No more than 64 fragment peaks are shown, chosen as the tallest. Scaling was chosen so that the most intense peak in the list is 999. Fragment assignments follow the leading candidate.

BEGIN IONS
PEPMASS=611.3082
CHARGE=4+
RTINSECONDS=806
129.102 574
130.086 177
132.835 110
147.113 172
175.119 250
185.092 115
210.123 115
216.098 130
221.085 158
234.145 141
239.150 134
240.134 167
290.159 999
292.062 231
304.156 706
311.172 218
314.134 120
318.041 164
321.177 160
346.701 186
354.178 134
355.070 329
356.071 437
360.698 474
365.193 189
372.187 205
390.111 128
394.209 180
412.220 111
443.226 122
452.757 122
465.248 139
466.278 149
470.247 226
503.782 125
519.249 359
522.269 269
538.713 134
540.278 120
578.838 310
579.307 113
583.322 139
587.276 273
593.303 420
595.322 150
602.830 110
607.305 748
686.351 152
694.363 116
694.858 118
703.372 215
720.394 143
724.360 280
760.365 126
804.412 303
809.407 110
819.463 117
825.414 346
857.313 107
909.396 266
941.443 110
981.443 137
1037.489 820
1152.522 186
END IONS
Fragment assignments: y8 = 1037.489, b5 = 607.305, b5++ = 304.156, y1-H2O = 129.102, b6++ = 360.698, y8++ = 519.249, y6 = 825.414, y5 = 724.360, b4 = 470.247, b12++ = 703.372, int QKD = 372.187, y9 = 1152.522, y1-NH3 = 130.086, y1 = 147.113, y4 = 595.322, y3 = 466.278, b6 = 720.394, int VSQQ = 443.226, int PDT = 314.134, b12-NH3++ = 694.858, b7 = 819.463, b12-H2O++ = 694.363, a5 = 579.307, b14++ = 809.407
Call: ARNQHLVSQQKDPDTEEYRK
Probability: 99%
Mass error: -0.4 ppm; Protein: Nucleoprotein TPR (TPR, P12270); Residues: 1337-1356; Protein's organism: Homo sapiens; Residues the ladder does not order: A1-Q4, S8-K11, P13-D14, Y18-R19

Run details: In terms of species, the sample is from Homo sapiens. The digesting enzyme was trypsin. The peptide ions were fragmented by HCD.